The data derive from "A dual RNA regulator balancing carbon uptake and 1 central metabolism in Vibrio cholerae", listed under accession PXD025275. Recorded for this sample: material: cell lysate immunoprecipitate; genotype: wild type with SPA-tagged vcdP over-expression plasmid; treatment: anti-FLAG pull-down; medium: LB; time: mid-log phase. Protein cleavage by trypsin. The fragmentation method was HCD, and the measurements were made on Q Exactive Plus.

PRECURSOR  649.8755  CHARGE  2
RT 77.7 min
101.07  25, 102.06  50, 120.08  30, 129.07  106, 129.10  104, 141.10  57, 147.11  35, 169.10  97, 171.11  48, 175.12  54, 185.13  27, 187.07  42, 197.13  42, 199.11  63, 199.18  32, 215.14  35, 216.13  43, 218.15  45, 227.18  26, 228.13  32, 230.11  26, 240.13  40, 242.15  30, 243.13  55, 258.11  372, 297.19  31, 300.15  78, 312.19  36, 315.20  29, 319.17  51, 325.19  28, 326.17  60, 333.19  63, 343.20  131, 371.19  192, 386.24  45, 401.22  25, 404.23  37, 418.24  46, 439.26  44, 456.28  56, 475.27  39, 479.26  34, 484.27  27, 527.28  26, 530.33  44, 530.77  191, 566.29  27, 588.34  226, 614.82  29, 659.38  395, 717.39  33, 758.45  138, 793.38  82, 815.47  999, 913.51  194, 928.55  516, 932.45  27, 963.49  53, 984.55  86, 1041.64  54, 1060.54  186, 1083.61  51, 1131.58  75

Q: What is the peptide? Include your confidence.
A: AGEILGVAGLVGSR
Reliability: 99%

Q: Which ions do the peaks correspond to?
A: [(175.12, "y1"), (319.17, "y3"), (418.24, "y4"), (588.34, "y6"), (659.38, "y7"), (758.45, "y8"), (815.47, "y9"), (928.55, "y10"), (1041.64, "y11"), (129.07, "b2"), (258.11, "b3"), (371.19, "b4"), (484.27, "b5"), (401.22, "y4-17"), (101.07, "a2"), (230.11, "a3"), (343.20, "a4"), (456.28, "a5"), (171.11, "internal-LG"), (187.07, "internal-GE"), (199.18, "internal-IL-28"), (215.14, "internal-EI-28"), (227.18, "internal-IL"), (228.13, "internal-GVA"), (242.15, "internal-AGL"), (243.13, "internal-EI"), (300.15, "internal-GEI")]

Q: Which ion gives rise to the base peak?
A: The m/z 815.47 peak is y9, meaning the last 9 residues (GVAGLVGSR), charge 1+.